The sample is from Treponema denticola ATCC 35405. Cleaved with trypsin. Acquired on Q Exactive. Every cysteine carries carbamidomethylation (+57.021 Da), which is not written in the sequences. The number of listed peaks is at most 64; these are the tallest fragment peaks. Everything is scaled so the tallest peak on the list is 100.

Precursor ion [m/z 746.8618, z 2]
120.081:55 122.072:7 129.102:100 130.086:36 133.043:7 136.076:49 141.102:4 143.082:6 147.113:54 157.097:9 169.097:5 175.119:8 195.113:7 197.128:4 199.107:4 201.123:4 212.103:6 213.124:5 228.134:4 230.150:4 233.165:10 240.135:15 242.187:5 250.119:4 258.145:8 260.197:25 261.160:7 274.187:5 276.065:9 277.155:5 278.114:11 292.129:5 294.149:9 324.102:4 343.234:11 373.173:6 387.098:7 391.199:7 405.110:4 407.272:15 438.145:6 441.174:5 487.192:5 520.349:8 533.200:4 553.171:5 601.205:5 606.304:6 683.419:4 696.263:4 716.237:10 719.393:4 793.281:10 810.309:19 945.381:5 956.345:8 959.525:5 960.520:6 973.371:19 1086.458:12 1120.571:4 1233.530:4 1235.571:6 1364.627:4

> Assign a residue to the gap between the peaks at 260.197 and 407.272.
Observed 147.075, residue mass 147.068, matched to phenylalanine (F).

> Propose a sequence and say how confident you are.
KEDCYNYLFLK, firm

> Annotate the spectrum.
immonium F 120.081, y1-H2O 129.102, y1-NH3 130.086, immonium C(cam) 133.043, immonium Y 136.076, y1 147.113, a2 230.150, int. LF-CO 233.165, b2-H2O 240.135, y2-H2O 242.187, int. YN-CO 250.119, b2 258.145, y2 260.197, int. LF 261.160, int. DC 276.065, int. YL 277.155, int. YN 278.114, int. CY 324.102, b3 373.173, int. EDC-H2O 387.098, int. NYL 391.199, int. EDC 405.110, y3 407.272, int. CYN 438.145, int. YNY 441.174, b7^2 487.192, y4 520.349, b4 533.200, int. DCYN 553.171, int. CYNY 601.205, y5 683.419, b5 696.263, b6-NH3 793.281, b6 810.309, a7 945.381, b7-NH3 956.345, y7 960.520, b7 973.371, b8 1086.458, b9 1233.530, y9 1235.571, y10 1364.627